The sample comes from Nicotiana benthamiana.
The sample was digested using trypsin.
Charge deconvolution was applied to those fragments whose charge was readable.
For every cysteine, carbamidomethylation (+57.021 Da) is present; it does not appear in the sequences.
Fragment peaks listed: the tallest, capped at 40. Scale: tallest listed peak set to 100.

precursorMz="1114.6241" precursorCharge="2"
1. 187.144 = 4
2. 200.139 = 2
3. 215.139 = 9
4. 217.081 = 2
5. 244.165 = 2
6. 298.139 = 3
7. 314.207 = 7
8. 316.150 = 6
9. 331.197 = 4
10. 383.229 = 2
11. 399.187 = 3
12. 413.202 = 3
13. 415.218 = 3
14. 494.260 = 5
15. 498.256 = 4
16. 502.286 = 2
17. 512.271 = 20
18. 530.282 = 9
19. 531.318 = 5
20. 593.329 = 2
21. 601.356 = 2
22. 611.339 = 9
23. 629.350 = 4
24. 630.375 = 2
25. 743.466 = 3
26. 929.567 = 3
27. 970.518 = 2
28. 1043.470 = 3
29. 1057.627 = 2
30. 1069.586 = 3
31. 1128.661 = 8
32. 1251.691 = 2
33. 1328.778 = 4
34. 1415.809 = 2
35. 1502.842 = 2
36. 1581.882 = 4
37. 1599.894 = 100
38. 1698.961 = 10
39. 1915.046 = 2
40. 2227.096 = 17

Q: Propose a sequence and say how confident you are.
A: TIVSEVPSSSIAQSVLVSISPK 0.99

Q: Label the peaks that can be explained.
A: 244.165 y2 | 331.197 y3 | 531.318 y5 | 630.375 y6 | 743.466 y7 | 929.567 y9 | 1057.627 y10 | 1128.661 y11 | 1328.778 y13 | 1415.809 y14 | 1502.842 y15 | 1599.894 y16 | 1698.961 y17 | 1915.046 y19 | 215.139 b2 | 314.207 b3 | 530.282 b5 | 629.350 b6 | 1581.882 y16-H2O | 383.229 b4-H2O | 512.271 b5-H2O | 611.339 b6-H2O | 187.144 a2 | 502.286 a5 | 601.356 a6 | 217.081 int SE | 298.139 int VSE-H2O | 316.150 int VSE | 413.202 int SEVP | 415.218 int VSEV